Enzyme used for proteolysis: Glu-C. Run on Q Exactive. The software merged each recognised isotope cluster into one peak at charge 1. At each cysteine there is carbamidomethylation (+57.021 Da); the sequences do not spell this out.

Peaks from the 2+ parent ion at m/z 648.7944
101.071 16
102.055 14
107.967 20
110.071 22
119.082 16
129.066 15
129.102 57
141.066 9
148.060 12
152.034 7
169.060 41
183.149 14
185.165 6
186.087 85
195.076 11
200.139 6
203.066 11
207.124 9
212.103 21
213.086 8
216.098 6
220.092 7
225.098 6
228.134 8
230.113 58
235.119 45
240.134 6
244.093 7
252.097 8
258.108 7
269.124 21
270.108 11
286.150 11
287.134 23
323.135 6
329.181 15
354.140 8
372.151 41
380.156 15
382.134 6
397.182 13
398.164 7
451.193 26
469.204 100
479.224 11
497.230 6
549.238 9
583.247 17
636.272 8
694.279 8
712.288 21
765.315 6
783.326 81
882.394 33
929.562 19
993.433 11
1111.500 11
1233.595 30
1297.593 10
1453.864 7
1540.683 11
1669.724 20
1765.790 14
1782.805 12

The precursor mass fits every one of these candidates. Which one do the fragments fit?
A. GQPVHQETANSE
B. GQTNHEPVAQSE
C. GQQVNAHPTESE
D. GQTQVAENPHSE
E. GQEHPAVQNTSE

D
Match counts for b and y ions: 3 for A, 4 for B, 3 for C, 10 for D and 4 for E.

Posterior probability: 0.99
Fragment ions: 101.071 -> imm. Q, 102.055 -> imm. E, 110.071 -> imm. H, 148.060 -> y1+, 169.060 -> b2-NH3+, 186.087 -> b2+, 200.139 -> int. QV-CO, 207.124 -> int. PH-CO, 212.103 -> int. NP, 216.098 -> int. EN-CO, 225.098 -> int. HS, 228.134 -> int. QV, 230.113 -> int. QT, 235.119 -> int. PH, 244.093 -> int. EN, 269.124 -> b3-H2O+, 270.108 -> b3-NH3+, 287.134 -> b3+, 329.181 -> int. TQV, 354.140 -> y3-H2O+, 372.151 -> y3+, 397.182 -> b4-H2O+, 398.164 -> b4-NH3+, 451.193 -> y4-H2O+, 469.204 -> y4+, 497.230 -> b5-NH3+, 583.247 -> y5+, 694.279 -> y6-H2O+, 712.288 -> y6+, 765.315 -> y7-H2O+, 783.326 -> y7+, 882.394 -> y8+, 993.433 -> y9-NH3+, 1111.500 -> y10+